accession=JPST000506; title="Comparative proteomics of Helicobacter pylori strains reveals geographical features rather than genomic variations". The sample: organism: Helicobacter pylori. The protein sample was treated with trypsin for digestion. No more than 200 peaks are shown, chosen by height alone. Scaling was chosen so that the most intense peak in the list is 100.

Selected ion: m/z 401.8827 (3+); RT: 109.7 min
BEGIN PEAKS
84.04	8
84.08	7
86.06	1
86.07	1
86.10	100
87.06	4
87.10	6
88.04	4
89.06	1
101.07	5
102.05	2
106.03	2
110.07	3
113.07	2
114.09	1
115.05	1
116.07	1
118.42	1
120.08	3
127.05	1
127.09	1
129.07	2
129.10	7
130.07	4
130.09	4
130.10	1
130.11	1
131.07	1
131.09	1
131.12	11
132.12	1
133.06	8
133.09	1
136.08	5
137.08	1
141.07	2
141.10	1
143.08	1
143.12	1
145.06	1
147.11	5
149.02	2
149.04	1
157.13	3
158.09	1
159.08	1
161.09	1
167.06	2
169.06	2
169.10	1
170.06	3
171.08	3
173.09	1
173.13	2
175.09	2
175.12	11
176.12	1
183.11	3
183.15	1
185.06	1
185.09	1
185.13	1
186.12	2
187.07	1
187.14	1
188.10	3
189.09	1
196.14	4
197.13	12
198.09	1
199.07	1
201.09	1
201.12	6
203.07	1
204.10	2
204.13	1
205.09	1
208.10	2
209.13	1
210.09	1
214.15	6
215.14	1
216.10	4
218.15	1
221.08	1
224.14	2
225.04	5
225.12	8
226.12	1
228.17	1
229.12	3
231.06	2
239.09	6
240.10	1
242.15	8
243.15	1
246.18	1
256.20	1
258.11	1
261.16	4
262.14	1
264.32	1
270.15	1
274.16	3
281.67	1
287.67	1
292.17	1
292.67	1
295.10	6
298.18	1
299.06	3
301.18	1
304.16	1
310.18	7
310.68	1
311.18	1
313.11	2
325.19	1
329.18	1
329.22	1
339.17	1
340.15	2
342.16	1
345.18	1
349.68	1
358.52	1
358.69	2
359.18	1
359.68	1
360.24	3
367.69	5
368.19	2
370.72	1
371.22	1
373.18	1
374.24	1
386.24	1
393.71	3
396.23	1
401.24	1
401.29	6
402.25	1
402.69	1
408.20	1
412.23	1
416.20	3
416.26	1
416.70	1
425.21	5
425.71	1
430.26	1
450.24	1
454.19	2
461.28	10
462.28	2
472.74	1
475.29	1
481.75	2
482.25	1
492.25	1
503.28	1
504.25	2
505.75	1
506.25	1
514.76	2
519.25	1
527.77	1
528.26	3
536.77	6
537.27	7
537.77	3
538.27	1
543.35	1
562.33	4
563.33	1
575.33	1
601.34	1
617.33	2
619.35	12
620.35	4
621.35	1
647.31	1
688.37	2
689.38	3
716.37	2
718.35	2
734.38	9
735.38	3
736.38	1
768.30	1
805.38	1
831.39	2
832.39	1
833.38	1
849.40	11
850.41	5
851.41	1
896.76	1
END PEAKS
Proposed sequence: IQLDDGTTK(cam)R
Posterior probability: 90%
Not ruled out: none in contention
Mods: carbamidomethylation on K9
Elemental formula: C49H86N16O19
Calculated mass: 1202.6255 Da
Explained intensity: 55%
Cleavages seen: 8 of 9
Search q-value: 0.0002
Species: Helicobacter pylori
Neutral mass: 1202.626 Da
Order not shown by the fragments: I1-Q2
Peak annotations: Imm-Q-NH3 = 84.04, Imm-L/I = 86.10, Imm-L/I M+1 = 87.10, Imm-D = 88.04, Imm-Q = 101.07, int(GT-H2O) = 141.07, y1-NH3 = 158.09, int(GT) = 159.08, y1 = 175.12, y1 M+1 = 176.12, int(LD-CO) = 201.12, int(DD-CO) = 203.07, a2 = 214.15, b2-H2O = 224.14, b2-NH3 = 225.12, b2-NH3 M+1 = 226.12, int(LD) = 229.12, int(DD) = 231.06, b2 = 242.15, b2 M+1 = 243.15, y4^2 = 281.67, y5-H2O^2 = 301.18, y5^2 = 310.18, y5^2 M+1 = 310.68, y6-H2O^2 = 358.69, y6-NH3^2 = 359.18, y2 = 360.24, y6^2 = 367.69, y6^2 M+1 = 368.19, y7-H2O^2 = 416.20, y7-H2O^2 M+1 = 416.70, y7^2 = 425.21, y7^2 M+1 = 425.71, y3 = 461.28, y3 M+1 = 462.28, y8-H2O^2 = 472.74, y8^2 = 481.75, y8^2 M+1 = 482.25, y9-H2O^2 = 536.77, y9-NH3^2 = 537.27, y9-NH3^2 M+1 = 537.77, y9-NH3^2 M+2 = 538.27, y4 = 562.33, y4 M+1 = 563.33, y5-H2O = 601.34, y5 = 619.35, y5 M+1 = 620.35, y6-H2O = 716.37, y6 = 734.38, y6 M+1 = 735.38, y6 M+2 = 736.38, y7-H2O = 831.39, y7-H2O M+1 = 832.39, y7 = 849.40, y7 M+1 = 850.41, y7 M+2 = 851.41